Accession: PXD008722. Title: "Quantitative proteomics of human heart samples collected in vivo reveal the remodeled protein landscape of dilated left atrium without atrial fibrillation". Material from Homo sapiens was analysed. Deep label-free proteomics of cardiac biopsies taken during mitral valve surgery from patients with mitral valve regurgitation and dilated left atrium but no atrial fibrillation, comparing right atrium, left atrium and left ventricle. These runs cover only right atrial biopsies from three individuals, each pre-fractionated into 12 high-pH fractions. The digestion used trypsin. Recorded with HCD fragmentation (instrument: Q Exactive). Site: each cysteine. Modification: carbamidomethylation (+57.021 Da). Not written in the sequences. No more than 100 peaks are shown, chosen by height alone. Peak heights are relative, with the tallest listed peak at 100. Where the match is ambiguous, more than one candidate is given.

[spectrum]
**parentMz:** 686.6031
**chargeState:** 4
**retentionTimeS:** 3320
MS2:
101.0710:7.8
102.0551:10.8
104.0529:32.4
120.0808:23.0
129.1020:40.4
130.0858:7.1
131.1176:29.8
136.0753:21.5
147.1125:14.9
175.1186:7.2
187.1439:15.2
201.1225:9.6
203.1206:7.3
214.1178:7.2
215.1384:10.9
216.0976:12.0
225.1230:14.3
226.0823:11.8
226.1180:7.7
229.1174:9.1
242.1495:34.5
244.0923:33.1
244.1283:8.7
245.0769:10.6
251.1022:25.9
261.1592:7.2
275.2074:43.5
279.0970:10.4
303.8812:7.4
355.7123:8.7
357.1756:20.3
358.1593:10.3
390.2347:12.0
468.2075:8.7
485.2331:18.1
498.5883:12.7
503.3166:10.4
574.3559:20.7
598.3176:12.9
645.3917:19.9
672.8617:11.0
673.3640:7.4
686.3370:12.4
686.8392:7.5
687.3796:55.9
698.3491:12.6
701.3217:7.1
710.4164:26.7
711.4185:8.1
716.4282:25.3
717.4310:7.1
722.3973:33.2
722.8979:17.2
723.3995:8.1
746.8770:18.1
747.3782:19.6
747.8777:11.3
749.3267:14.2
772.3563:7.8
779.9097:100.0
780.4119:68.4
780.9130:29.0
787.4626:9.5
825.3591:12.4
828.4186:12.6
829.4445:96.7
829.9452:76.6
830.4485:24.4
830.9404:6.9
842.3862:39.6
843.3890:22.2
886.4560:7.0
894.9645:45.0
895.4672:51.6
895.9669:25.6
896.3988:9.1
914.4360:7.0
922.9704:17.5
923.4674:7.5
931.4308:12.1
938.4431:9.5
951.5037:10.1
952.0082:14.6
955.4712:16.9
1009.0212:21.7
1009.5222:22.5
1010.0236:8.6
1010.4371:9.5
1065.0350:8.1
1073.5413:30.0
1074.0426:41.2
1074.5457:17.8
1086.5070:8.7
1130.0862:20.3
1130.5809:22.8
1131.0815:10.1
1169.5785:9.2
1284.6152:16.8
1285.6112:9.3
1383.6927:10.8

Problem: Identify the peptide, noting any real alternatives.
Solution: {"LQNEIEDLMVDVERSNAAAAALDKK": "99%"}

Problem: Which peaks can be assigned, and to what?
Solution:
Q immonium: 101.07
E immonium: 102.06
M immonium: 104.05
y1-H2O: 129.10
y1-NH3: 130.09
y1: 147.11
DL-CO internal: 201.12
AAA internal: 214.12
NE-CO internal: 216.10
b2-NH3: 225.12
NE-H2O internal: 226.08
DL internal: 229.12
b2: 242.15
NE internal: 244.09
DK internal: 244.13
ED internal: 245.08
y2: 275.21
NEI internal: 357.18
IED internal: 358.16
y3: 390.23
b4-NH3: 468.21
b4: 485.23
y4: 503.32
y5: 574.36
b5: 598.32
y6: 645.39
y13^2: 672.86
y13^2 iso1: 673.36
y7: 716.43
y7 iso1: 717.43
y14^2: 722.40
y14^2 iso1: 722.90
y14^2 iso2: 723.40
y15^2: 779.91
y15^2 iso1: 780.41
y15^2 iso2: 780.91
y8: 787.46
b7-NH3: 825.36
y16^2: 829.44
y16^2 iso1: 829.95
y16^2 iso2: 830.45
b7: 842.39
b7 iso1: 843.39
y17-NH3^2: 886.46
y17^2: 894.96
y17^2 iso1: 895.47
y17^2 iso2: 895.97
b8-NH3: 938.44
y18^2: 951.50
y18^2 iso1: 952.01
b8: 955.47
y19^2: 1009.02
y19^2 iso1: 1009.52
y19^2 iso2: 1010.02
y20-NH3^2: 1065.04
y20^2: 1073.54
y20^2 iso1: 1074.04
y20^2 iso2: 1074.55
b9: 1086.51
y21^2: 1130.09
y21^2 iso1: 1130.58
y21^2 iso2: 1131.08

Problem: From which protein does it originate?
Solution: Myosin-6 (MYH6, P13533), residues 1423 to 1447 (shared; other genes: 1).